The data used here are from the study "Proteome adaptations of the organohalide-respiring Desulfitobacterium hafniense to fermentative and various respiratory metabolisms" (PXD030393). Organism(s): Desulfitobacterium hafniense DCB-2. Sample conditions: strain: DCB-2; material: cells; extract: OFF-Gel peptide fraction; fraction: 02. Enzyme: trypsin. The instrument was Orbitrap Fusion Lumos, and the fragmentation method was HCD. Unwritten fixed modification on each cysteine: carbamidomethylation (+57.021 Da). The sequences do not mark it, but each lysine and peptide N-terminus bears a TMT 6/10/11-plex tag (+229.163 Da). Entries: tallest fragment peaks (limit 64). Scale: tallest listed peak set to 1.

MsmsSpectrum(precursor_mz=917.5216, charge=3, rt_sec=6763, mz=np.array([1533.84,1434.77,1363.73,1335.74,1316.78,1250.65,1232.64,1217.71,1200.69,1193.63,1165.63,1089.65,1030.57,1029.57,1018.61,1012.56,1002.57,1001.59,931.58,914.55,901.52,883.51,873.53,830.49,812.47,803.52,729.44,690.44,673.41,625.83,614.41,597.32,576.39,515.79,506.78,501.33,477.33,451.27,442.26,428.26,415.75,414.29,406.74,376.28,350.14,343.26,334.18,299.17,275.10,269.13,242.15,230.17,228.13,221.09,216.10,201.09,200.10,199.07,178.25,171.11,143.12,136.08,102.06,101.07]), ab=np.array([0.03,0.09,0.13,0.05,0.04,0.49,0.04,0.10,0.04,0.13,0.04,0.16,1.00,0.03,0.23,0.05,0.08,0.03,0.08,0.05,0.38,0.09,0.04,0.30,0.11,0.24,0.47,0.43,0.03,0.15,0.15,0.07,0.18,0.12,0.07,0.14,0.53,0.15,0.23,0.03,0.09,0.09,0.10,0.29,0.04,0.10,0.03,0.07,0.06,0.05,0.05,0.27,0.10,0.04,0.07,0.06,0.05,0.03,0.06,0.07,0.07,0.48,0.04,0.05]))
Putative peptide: LASLDTAEYGLAVQASQLNVTK (99%)
Theoretical neutral mass: 2749.5268 Da
Explained intensity: 86%
Bonds covered: 21 of 21
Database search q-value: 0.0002
Precursor neutral mass: 2749.543 Da
Assigned peaks: 101.07 Imm-Q; 102.06 Imm-E; 136.08 Imm-Y; 143.12 int GL-28; 171.11 int GL; 200.10 int QA; 201.09 int AE; 216.10 int SQ; 221.09 int YG; 228.13 int VQ; 230.17 intact tag; 242.15 int QL; 299.17 int AVQ; 334.18 int YGL; 343.26 b1; 350.14 int EYG; 376.28 y1; 414.29 b2; 477.33 y2; 501.33 b3; 576.39 y3; 614.41 b4; 673.41 y4-17; 690.44 y4; 729.44 b5; 803.52 y5; 812.47 b6-18; 830.49 b6; 873.53 a7; 883.51 b7-18; 901.52 b7; 914.55 y6-17; 931.58 y6; 1001.59 y7-17; 1002.57 a8; 1012.56 b8-18; 1018.61 y7; 1030.57 b8; 1089.65 y8; 1165.63 a9; 1193.63 b9; 1200.69 y9-17; 1217.71 y9; 1232.64 b10-18; 1250.65 b10; 1316.78 y10; 1335.74 a11; 1363.73 b11; 1434.77 b12; 1533.84 b13